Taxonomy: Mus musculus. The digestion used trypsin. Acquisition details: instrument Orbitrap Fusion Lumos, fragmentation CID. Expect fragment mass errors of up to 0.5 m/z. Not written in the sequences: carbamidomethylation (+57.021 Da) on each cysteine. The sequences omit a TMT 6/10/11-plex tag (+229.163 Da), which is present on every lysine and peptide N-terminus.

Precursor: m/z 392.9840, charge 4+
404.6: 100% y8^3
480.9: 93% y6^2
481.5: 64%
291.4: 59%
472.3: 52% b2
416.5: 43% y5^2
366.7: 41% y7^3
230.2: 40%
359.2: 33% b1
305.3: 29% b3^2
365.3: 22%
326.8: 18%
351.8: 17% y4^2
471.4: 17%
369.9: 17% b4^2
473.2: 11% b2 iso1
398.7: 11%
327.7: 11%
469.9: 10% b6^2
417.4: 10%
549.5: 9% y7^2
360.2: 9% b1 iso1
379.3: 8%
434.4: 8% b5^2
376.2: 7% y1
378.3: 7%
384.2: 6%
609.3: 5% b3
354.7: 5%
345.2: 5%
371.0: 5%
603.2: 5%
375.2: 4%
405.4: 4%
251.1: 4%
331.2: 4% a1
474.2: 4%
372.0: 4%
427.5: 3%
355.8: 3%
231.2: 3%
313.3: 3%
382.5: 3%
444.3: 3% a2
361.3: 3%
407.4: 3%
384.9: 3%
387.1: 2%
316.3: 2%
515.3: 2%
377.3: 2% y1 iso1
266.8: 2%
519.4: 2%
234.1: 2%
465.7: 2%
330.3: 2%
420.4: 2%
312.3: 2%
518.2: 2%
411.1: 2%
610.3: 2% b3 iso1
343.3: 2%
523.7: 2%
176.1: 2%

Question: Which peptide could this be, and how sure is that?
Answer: ELHEEAVRK
Match confidence: secure
Next best: nothing close